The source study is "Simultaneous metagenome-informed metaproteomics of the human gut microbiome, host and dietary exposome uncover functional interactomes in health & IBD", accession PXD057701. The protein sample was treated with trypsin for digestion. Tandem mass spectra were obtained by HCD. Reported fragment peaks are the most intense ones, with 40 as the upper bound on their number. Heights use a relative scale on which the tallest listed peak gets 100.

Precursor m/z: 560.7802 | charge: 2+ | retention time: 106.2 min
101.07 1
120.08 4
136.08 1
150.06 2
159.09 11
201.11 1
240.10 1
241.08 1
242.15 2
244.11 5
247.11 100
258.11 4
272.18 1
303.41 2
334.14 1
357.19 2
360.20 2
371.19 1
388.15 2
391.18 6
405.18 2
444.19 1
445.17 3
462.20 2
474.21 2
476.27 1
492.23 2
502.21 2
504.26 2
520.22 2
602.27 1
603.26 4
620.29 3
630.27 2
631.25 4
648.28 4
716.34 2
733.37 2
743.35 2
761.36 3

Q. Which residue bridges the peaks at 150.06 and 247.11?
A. The difference is 97.05, which corresponds to proline (P), residue mass 97.05.

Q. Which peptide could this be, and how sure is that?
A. QEFGWIIPM [confident, 99%]

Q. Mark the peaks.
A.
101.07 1 a1
120.08 4 immonium F
136.08 1 n/a
150.06 2 y1
159.09 11 immonium W
201.11 1 n/a
240.10 1 b2-H2O
241.08 1 b2-NH3
242.15 2 n/a
244.11 5 int(GW)
247.11 100 y2
258.11 4 b2
272.18 1 n/a
303.41 2 n/a
334.14 1 int(EFG)
357.19 2 int(GWI)
360.20 2 y3
371.19 1 n/a
388.15 2 b3-NH3
391.18 6 int(FGW)
405.18 2 b3
444.19 1 b4-H2O
445.17 3 b4-NH3
462.20 2 b4
474.21 2 n/a
476.27 1 n/a
492.23 2 n/a
502.21 2 n/a
504.26 2 int(FGWI)
520.22 2 int(EFGW)
602.27 1 n/a
603.26 4 n/a
620.29 3 a5
630.27 2 b5-H2O
631.25 4 b5-NH3
648.28 4 b5
716.34 2 n/a
733.37 2 a6
743.35 2 b6-H2O
761.36 3 b6

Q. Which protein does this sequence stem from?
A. Carboxylesterase 1C (Ces1c, P23953, Mus musculus), residues 341 to 349 (not unique: other genes encoding it, 1).

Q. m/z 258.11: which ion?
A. mz=258.11; ion=b2; description=the first 2 residues (QE), charge 1+

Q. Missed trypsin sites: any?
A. There are none.

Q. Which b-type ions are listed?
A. b2, b3, b4, b5 and b6.